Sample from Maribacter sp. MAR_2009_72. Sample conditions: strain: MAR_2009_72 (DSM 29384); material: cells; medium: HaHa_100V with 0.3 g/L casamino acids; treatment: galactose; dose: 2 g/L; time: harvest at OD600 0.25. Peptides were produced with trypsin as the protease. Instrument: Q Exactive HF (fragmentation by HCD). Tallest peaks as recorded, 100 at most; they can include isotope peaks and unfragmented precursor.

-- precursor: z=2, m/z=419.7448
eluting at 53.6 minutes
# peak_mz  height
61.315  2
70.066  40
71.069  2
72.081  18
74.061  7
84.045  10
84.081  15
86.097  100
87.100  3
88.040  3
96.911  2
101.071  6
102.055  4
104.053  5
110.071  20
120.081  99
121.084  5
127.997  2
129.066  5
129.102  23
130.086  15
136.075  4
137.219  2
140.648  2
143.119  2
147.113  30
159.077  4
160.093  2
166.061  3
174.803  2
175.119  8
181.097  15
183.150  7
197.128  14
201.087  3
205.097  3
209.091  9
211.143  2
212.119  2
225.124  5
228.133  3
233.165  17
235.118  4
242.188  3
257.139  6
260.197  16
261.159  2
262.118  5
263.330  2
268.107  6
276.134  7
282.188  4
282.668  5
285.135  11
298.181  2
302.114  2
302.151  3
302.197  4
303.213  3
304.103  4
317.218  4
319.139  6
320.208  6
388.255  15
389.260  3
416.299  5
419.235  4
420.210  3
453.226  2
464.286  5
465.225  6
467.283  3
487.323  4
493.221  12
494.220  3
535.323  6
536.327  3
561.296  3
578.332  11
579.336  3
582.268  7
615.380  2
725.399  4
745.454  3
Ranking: {"LFNFGIK": "95%", "LFNFGLK": "5%"}
I/L variants: identical fragment masses.
Modifications: none; Mass error: +0.2 ppm; Matched intensity: 50%; Measured neutral mass: 837.475 Da
Assignments, taking the likeliest candidate: 147.113 (y1); 260.197 (y2); 317.218 (y3); 464.286 (y4); 578.332 (y5); 725.399 (y6); 261.159 (b2); 129.102 (y1-H2O); 130.086 (y1-NH3); 242.188 (y2-H2O); 233.165 (a2); 205.097 (internal-FG); 262.118 (internal-FN); 319.139 (internal-NFG); 84.081 (Imm-K-NH3); 86.097 (Imm-L/I); 120.081 (Imm-F); 87.100 (Imm-L/I M+1); 121.084 (Imm-F M+1); 579.336 (y5 M+1)